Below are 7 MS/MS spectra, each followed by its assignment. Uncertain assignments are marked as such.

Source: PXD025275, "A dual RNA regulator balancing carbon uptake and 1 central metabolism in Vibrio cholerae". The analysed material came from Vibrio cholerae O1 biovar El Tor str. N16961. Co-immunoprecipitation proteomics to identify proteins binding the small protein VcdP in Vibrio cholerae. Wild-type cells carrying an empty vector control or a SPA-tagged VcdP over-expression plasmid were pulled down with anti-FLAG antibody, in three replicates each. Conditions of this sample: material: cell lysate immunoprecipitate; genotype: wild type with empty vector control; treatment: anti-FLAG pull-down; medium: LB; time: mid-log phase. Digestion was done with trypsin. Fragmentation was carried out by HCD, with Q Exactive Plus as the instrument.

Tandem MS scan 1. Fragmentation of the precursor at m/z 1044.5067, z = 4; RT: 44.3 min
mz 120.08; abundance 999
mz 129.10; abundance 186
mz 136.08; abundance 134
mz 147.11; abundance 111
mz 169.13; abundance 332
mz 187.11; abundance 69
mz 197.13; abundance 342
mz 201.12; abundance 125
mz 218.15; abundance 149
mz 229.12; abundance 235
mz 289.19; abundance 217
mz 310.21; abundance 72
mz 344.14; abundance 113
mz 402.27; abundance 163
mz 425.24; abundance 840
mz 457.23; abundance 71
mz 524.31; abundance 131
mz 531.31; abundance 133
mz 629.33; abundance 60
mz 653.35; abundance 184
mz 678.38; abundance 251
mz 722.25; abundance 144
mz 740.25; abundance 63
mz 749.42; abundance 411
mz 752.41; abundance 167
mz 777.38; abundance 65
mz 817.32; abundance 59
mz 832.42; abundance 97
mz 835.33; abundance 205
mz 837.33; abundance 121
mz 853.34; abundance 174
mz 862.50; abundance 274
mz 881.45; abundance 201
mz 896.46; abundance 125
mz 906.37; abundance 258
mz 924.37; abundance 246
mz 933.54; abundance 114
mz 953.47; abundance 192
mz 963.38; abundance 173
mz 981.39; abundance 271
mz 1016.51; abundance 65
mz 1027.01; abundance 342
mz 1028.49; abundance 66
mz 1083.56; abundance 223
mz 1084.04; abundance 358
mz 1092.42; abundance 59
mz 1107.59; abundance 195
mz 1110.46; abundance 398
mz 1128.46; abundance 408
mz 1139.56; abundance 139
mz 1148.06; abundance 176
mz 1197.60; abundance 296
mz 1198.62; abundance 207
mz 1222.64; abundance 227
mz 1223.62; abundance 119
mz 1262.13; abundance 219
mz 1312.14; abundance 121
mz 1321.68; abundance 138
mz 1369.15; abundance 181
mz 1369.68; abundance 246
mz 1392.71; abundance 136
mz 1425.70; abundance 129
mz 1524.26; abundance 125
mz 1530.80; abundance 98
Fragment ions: 147.11 = y1 +K; 218.15 = y2 +A; 289.19 = y3 +A; 402.27 = y4 +I; 531.31 = y5 +E; 678.38 = y6 +F; 749.42 = y7 +A; 862.50 = y8 +I; 933.54 = y9 +A; 1107.59 = y11 +SS; 1222.64 = y12 +D; 1321.68 = y13 +V; 1392.71 = y14 +A; 953.47 = y19++; 1027.01 = y20++ +F; 1083.56 = y21++ +L; 1148.06 = y22++ +E; 1197.60 = y23++ +V; 1262.13 = y24++ +E; 1369.15 = y26++ +DV; 1425.70 = y27++ +L; 740.25 = b7; 853.34 = b8 +L; 924.37 = b9 +A; 981.39 = b10 +G; 1128.46 = b11 +F; 129.10 = y1-H2O; 201.12 = y2-NH3; 1139.56 = y22-NH3++; 722.25 = b7-H2O; 835.33 = b8-H2O; 906.37 = b9-H2O; 963.38 = b10-H2O; 1110.46 = b11-H2O; 169.13 = internal PV-CO; 197.13 = internal PV; 229.12 = internal LD; 310.21 = internal PVL; 344.14 = internal DVE; 425.24 = internal PVLD; 457.23 = internal LDVE; 524.31 = internal PVLDV; 653.35 = internal PVLDVE; 120.08 = imm(F)
Proposed sequence: SMM[Oxidation]DTGTLAGFPVLDVEVELFDGGFHAVDSSAIAFEIAAK picked at isotope +1
Confidence: 0.65
Runners-up: SM[Oxidation]MDTGTLAGFPVLDVEVELFDGGFHAVDSSAIAFEIAAK picked at isotope +1, 0.35
Protein match: Elongation factor G 2 (fusA2, Q9KPM5)

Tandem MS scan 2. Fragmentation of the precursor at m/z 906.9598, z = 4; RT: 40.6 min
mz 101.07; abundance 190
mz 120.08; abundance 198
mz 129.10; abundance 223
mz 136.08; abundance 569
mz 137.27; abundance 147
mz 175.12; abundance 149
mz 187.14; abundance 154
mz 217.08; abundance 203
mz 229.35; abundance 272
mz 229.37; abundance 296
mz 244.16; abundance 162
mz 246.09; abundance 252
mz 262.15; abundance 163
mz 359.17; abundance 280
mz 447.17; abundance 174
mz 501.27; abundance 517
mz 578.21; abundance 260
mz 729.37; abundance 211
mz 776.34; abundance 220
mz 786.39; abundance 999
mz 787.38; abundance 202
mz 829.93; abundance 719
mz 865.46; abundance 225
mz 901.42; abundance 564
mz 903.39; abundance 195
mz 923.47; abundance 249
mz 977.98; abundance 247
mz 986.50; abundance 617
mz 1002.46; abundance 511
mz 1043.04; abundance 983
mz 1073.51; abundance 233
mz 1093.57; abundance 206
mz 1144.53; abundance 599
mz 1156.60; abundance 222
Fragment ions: 175.12 = y1 +R; 262.15 = y2 +S; 829.93 = y15++; 865.46 = y16++ +A; 986.50 = y18++ +QN; 1043.04 = y19++ +I; 1156.60 = y21++ +QV; 217.08 = b2 +TD; 447.17 = b4 +ET; 578.21 = b5 +M; 776.34 = b7 +VV; 977.98 = y18-NH3++; 101.07 = imm(Q); 136.08 = imm(Y)
Proposed sequence: TDETMVVTAAGYAQVIQNAPASISVISREDLESR picked at isotope +3
Confidence: 0.90
Modifications: none | Elemental formula: C153H253N43O56S | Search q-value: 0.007 | Protein match: Iron-regulated outer membrane virulence protein (irgA, P0C6R0)

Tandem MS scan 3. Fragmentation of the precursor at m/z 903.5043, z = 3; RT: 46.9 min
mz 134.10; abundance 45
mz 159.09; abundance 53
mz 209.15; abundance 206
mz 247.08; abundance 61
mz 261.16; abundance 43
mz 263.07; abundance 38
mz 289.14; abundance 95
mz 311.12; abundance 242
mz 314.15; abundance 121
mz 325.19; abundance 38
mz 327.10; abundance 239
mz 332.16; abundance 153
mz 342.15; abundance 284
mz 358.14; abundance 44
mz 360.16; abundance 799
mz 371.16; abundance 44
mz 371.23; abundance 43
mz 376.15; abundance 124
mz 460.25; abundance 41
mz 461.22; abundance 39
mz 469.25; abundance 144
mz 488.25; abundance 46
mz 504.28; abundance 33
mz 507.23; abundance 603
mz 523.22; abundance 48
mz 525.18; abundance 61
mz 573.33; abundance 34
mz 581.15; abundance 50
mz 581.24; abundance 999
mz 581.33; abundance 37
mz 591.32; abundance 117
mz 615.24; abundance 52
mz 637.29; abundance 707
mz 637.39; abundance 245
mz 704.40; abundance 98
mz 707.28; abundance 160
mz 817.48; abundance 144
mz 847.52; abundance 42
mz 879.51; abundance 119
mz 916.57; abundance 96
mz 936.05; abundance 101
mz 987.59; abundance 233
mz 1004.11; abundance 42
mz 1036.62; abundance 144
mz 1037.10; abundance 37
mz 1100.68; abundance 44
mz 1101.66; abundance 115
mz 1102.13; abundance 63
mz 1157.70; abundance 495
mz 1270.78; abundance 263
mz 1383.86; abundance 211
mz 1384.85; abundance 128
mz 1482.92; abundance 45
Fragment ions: 504.28 = y4; 591.32 = y5 +S; 704.40 = y6 +L; 817.48 = y7 +L; 987.59 = y9 +AV; 1100.68 = y10 +I; 1157.70 = y11 +G; 1270.78 = y12 +L; 1383.86 = y13 +L; 1482.92 = y14 +V; 879.51 = y17++ +GM[Oxidation]A; 936.05 = y18++ +I; 247.08 = b2 +[Formyl]-MS; 360.16 = b3 +L; 507.23 = b4 +F; 847.52 = y17-CH4SO++; 342.15 = b3-H2O; 707.28 = b6-H2O; 332.16 = a3; 261.16 = internal LF
Proposed sequence: [Formyl]-MSLFMSLIGM[Oxidation]AVLLGIAVLLSSNRK
Confidence: 0.85
Runners-up: other, 0.15
Modifications: formylation on the N-terminus and oxidation on M10 | Elemental formula: C121H210N30O33S3 | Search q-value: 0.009 | Protein match: Nucleoside permease (VC_2352, Q9KPL5)

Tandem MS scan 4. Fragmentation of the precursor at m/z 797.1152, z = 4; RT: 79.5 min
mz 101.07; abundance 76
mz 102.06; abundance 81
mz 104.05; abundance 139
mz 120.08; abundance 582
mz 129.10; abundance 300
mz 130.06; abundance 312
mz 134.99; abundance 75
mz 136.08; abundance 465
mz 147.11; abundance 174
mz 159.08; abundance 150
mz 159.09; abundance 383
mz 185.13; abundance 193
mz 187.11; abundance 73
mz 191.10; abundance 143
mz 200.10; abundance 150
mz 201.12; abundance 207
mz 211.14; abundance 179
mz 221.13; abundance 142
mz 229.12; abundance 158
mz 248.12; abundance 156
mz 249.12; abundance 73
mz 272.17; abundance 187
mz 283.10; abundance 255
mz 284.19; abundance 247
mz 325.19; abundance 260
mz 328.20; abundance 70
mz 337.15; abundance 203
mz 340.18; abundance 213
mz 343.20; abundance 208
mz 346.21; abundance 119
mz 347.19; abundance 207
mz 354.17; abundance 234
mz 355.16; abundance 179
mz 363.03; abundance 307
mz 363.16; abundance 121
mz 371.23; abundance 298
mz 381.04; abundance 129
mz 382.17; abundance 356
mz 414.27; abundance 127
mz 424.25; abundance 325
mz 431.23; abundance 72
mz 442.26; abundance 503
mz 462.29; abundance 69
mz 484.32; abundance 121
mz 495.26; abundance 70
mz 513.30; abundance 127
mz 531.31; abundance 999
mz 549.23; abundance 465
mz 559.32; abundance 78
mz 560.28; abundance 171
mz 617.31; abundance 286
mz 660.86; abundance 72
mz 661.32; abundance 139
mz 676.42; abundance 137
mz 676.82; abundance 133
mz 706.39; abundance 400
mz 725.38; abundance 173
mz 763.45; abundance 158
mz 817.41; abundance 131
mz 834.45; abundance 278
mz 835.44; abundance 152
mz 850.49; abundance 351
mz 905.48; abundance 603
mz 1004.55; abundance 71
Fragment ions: 147.11 = y1 +K; 346.21 = y3 +QA; 559.32 = y5 +NV; 706.39 = y6 +F; 834.45 = y7 +Q; 905.48 = y8 +A; 1004.55 = y9 +V; 229.12 = b2 +VE; 560.28 = b5 +SMI; 129.10 = y1-H2O; 328.20 = y3-H2O; 817.41 = y7-NH3; 201.12 = a2; 101.07 = imm(Q); 102.06 = imm(E); 104.05 = imm(M); 120.08 = imm(F); 159.09 = imm(W)
Proposed sequence: VESMIAQGNSGAN[Deamidated]GWEDGDFNVAQFNVQAK picked at isotope +1
Confidence: 0.55
Runners-up: VESMIAQGN[Deamidated]SGANGWEDGDFNVAQFNVQAK picked at isotope +1, 0.10; VESMIAQGNSGANGWEDGDFNVAQFNVQAK picked at isotope +2, 0.10; VESMIAQGNSGANGWEDGDFN[Deamidated]VAQFNVQAK picked at isotope +1, 0.10; other, 0.15
Protein match: Maltoporin (lamB, Q56652)

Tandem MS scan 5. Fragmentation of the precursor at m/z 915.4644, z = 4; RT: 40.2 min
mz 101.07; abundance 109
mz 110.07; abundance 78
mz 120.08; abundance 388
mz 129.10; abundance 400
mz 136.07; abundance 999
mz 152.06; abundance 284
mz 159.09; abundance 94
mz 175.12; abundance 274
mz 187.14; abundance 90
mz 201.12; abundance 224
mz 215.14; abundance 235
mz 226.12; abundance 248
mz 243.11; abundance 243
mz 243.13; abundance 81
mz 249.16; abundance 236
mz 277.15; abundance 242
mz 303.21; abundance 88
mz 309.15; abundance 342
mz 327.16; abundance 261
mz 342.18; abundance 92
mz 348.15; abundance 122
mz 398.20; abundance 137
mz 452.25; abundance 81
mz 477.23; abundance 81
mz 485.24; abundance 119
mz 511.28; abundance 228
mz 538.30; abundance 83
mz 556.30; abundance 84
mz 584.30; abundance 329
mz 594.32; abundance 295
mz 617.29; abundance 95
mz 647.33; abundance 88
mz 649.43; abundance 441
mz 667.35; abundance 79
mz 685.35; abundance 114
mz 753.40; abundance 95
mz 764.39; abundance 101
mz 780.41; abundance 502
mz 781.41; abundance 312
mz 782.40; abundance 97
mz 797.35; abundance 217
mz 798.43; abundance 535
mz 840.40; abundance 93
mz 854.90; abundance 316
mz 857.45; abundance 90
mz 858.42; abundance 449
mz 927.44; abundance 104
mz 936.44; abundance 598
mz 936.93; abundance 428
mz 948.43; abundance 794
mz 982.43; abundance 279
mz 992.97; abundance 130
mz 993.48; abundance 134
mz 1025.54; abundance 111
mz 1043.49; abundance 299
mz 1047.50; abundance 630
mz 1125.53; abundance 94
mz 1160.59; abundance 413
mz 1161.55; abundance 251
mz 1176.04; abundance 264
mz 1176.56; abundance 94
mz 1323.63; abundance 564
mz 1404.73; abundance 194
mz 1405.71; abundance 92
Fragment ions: 175.12 = y1 +R; 303.21 = y2 +K; 948.43 = y8; 1047.50 = y9 +V; 1160.59 = y10 +I; 1323.63 = y11 +Y; 854.90 = y15++; 936.44 = y16++ +Y; 992.97 = y17++ +L; 1043.49 = y18++ +T; 243.13 = b2 +LE; 485.24 = b4 +NQ; 584.30 = b5 +V; 685.35 = b6 +T; 798.43 = b7 +L; 1404.73 = y12-H2O; 1405.71 = y12-NH3; 927.44 = y16-H2O++; 667.35 = b6-H2O; 780.41 = b7-H2O; 781.41 = b7-NH3; 215.14 = a2; 556.30 = a5; 201.12 = internal VT; 226.12 = internal PQ; 243.11 = internal NQ; 249.16 = internal LY-CO; 277.15 = internal LY; 309.15 = internal PQT-H2O; 327.16 = internal PQT; 342.18 = internal NQV; 398.20 = internal PQTA; 511.28 = internal PQTAI; 101.07 = imm(Q); 136.07 = imm(Y)
Proposed sequence: LENQVTLPQTAITYTLYGDNVYIVSEENGEKR picked at isotope +1
Confidence: 0.90
Modifications: none | Elemental formula: C161H253N41O56 | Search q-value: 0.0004 | Protein match: Uncharacterized protein (VC_0165, Q9KVI1)

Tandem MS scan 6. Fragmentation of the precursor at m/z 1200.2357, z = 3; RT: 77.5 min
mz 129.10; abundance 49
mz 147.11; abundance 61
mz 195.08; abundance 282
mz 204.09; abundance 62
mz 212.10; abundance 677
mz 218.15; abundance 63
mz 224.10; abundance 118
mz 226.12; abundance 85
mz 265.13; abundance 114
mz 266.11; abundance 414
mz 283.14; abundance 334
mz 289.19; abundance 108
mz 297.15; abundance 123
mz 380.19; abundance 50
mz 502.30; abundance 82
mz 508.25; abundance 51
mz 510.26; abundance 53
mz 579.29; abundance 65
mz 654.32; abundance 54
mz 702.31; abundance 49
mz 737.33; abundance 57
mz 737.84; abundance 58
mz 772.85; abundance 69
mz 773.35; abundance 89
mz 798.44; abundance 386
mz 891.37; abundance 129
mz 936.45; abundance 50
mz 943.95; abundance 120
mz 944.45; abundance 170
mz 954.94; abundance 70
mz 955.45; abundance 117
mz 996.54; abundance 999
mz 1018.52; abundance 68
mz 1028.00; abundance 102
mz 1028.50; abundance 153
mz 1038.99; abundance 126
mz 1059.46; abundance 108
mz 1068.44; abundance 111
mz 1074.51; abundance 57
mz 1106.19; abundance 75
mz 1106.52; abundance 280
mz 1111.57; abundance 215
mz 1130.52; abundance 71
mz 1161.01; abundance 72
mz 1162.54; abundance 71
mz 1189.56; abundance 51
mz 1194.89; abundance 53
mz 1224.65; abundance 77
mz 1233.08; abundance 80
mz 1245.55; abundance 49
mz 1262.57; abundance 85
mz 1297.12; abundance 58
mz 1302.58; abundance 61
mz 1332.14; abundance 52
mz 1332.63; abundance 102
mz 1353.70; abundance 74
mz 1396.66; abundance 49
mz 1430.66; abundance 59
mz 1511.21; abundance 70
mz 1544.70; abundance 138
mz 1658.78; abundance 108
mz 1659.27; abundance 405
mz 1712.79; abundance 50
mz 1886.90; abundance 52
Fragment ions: none made
Proposed sequence: unassigned

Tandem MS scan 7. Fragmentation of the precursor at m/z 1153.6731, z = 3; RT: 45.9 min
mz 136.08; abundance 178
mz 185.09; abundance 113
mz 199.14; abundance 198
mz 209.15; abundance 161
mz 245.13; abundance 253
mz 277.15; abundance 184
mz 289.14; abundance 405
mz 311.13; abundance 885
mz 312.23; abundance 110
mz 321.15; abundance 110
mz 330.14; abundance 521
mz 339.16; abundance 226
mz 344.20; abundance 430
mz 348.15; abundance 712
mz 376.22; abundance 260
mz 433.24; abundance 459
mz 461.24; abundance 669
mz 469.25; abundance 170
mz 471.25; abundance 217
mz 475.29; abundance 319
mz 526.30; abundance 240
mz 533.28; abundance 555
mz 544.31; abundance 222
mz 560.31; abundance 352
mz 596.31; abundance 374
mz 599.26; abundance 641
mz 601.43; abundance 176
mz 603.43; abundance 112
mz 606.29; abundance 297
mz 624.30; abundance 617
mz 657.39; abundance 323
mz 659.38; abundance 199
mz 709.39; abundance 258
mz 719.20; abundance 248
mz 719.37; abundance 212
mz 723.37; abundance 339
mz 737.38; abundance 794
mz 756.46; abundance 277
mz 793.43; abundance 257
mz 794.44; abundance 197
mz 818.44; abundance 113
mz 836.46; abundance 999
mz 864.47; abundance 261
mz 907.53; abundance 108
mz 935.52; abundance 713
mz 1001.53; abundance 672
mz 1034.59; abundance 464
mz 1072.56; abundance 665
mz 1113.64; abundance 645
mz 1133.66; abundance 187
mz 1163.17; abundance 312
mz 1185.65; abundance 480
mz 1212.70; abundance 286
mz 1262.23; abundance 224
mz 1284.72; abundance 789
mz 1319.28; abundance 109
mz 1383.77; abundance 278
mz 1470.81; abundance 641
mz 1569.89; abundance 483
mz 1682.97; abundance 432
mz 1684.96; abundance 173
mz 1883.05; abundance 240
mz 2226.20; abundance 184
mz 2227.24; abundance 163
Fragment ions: 533.28 = y5; 793.43 = y7 +FI; 864.47 = y8 +A; 1001.53 = y9 +H; 1072.56 = y10 +A; 1185.65 = y11 +L; 1284.72 = y12 +V; 1383.77 = y13 +V; 1470.81 = y14 +S; 1569.89 = y15 +V; 1682.97 = y16 +I; 1113.64 = y21++; 1163.17 = y22++ +V; 1212.70 = y23++ +V; 1262.23 = y24++ +V; 199.14 = b2 +VV; 659.38 = b6; 935.52 = b8 +YL; 1034.59 = b9 +V; 1133.66 = b10 +V; 907.53 = a8; 312.23 = internal LVV; 330.14 = internal PSY-H2O; 344.20 = internal VPF; 348.15 = internal PSY; 376.22 = internal YLV; 461.24 = internal PSYL; 475.29 = internal YLVV; 544.31 = internal PFVSI; 624.30 = internal PSYLY; 737.38 = internal PSYLYL; 136.08 = imm(Y)
Proposed sequence: VVPSYLYLVVVPFVSIIVSVVLAHAFIGPFGR picked at isotope +1
Confidence: 0.99
Modifications: none | Elemental formula: C172H265N37O38 | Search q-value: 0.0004 | Protein match: PTS system, trehalose-specific IIBC component (VC_0910, Q9KTJ2)